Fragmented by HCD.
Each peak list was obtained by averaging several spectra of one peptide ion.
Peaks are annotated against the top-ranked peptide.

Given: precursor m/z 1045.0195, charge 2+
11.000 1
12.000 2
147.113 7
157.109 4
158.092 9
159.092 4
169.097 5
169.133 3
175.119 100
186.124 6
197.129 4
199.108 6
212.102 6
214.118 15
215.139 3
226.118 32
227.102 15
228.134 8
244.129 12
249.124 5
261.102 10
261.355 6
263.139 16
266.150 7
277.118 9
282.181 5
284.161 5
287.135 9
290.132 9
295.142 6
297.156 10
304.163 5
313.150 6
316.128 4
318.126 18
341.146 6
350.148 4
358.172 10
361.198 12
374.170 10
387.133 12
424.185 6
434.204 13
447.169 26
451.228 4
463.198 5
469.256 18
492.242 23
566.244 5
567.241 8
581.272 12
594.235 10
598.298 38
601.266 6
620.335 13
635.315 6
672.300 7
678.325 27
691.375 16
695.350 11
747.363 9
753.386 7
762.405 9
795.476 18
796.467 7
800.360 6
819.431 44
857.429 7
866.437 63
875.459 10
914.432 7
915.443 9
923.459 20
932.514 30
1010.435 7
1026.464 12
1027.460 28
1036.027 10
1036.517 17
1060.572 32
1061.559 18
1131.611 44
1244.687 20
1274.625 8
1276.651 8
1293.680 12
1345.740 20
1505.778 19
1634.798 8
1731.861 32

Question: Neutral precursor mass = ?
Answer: The value is 2088.024 Da, the product of (m/z − 1.00728) and 2.

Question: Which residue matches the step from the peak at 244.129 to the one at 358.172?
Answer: The difference is 114.043, which corresponds to asparagine (N), residue mass 114.043.

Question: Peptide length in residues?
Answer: A total of 19 residues.

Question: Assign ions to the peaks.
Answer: [(175.12, "y1 +R"), (361.20, "y2 +W"), (492.24, "y3 +M"), (620.34, "y4 +K"), (691.38, "y5 +A"), (762.41, "y6 +A"), (819.43, "y7 +G"), (932.51, "y8 +L"), (1060.57, "y9 +Q"), (1131.61, "y10 +A"), (1244.69, "y11 +L"), (1345.74, "y12 +T"), (1505.78, "y13 +C[Carbamidomethyl]"), (753.39, "y13(2+)"), (1731.86, "y15 +PE"), (866.44, "y15(2+)"), (923.46, "y16(2+) +N"), (244.13, "b3 +GSV"), (358.17, "b4 +N"), (157.11, "y1-H2O"), (158.09, "y1-NH3"), (857.43, "y15-H2O(2+)"), (226.12, "b3-H2O"), (341.15, "b4-NH3"), (567.24, "b6-NH3"), (186.12, "int VN-CO"), (197.13, "int TL-H2O"), (199.11, "int PE-CO"), (212.10, "int NP"), (214.12, "int VN"), (215.14, "int TL"), (227.10, "int PE"), (290.13, "int MW-CO"), (318.13, "int MW"), (387.13, "int PEC[Carbamidomethyl]"), (601.27, "int PEC[Carbamidomethyl]TL"), (672.30, "int PEC[Carbamidomethyl]TLA"), (159.09, "imm. W"), (1061.56, "y9 M+1")]

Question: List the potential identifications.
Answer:
  GSVNPEC[Carbamidomethyl]TLAQLGAAKMWR: 0.99

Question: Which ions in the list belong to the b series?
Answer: b3 and b4.

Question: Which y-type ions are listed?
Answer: y1, y2, y3, y4, y5, y6, y7, y8, y9, y10, y11, y12, y13, y15 and y16.

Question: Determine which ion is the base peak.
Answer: That peak, m/z 175.119, is y1: the last residue (R), charge 1+.

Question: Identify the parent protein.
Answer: Isocitrate lyase (aceA, P0A9G6), residues 37 to 55.